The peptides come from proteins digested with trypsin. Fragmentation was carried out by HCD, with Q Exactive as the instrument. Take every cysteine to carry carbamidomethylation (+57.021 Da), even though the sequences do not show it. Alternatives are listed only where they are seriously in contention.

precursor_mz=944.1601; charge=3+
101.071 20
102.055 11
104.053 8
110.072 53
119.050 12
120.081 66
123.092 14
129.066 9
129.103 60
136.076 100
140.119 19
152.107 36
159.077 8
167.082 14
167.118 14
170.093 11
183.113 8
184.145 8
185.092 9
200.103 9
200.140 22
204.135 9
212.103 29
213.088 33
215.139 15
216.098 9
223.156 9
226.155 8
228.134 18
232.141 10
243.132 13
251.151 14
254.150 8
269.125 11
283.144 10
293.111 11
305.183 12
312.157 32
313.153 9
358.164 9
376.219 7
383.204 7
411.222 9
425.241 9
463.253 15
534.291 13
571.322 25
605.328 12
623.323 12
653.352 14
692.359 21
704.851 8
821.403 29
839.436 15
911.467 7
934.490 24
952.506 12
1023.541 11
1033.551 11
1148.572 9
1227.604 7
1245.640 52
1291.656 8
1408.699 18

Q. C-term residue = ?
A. Lysine (K)

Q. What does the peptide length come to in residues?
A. It has 26 residues.

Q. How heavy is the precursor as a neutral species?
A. Applying (m/z − 1.00728) × 3 yields 2829.458 Da.

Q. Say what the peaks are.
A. 204.135 (y2 +GK); 305.183 (y3 +T); 376.219 (y4 +A); 463.253 (y5 +S); 534.291 (y6 +A); 605.328 (y7 +A); 692.359 (y8 +S); 821.403 (y9 +E); 934.490 (y10 +I); 1033.551 (y11 +V); 1148.572 (y12 +D); 1245.640 (y13 +P); 623.323 (y13++); 1408.699 (y14 +Y); 704.851 (y14++); 243.132 (b2 +LE); 358.164 (b3 +D); 653.352 (b5 +VK[Crotonyl]); 839.436 (b6 +W); 952.506 (b7 +L); 1023.541 (b8 +A); 129.103 (y1-H2O); 1227.604 (y13-H2O); 1291.656 (b11-H2O); 215.139 (a2); 159.077 (int GT); 185.092 (int PD-CO); 200.103 (int AQ); 213.088 (int PD); 312.157 (int PDV); 411.222 (int DVK[Crotonyl]); 425.241 (int PDVI); 101.071 (immonium Q); 102.055 (immonium E); 136.076 (immonium Y)

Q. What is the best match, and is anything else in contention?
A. LEDVK[Crotonyl]WLAQGTIYPDVIESAASATGK (prob. 99%)